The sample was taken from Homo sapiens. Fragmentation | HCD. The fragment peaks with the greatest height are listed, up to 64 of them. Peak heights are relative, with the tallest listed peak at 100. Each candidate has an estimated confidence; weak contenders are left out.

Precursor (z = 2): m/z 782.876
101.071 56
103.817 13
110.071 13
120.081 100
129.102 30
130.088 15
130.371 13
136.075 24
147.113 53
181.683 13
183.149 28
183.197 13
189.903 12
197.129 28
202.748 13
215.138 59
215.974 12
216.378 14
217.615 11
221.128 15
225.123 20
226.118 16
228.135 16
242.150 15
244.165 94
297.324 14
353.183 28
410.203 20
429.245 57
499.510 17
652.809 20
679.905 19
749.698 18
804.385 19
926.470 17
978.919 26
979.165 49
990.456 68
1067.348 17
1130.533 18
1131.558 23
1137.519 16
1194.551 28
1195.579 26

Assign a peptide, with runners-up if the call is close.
{"ELQGFWM[Oxidation]DIGQPK": "99%"}

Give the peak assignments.
y1 +K	147.113
y2 +P	244.165
y4 +GQ	429.245
y7 +M[Oxidation]DI	804.385
y8 +W	990.456
y9 +F	1137.519
y10 +G	1194.551
y1-H2O	129.102
y1-NH3	130.088
y8-CH4SO	926.470
y11-H2O^2+	652.809
b2-H2O	225.123
b3-H2O	353.183
b4-H2O	410.203
a2	215.138
internal QP	226.118
internal LQ	242.150
imm(Q)	101.071
imm(F)	120.081

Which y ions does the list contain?
y1, y2, y4, y7, y8, y9 and y10.

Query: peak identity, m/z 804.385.
For m/z 804.385, the assignment is y7: the last 7 residues (MDIGQPK), charge 1+.

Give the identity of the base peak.
m/z 120.081 is assigned as imm(F), that is, the immonium ion of phenylalanine.

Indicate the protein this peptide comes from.
Mannose-1-phosphate guanylyltransferase catalytic subunit beta (GMPPB, Q9Y5P6), residues 211 to 223.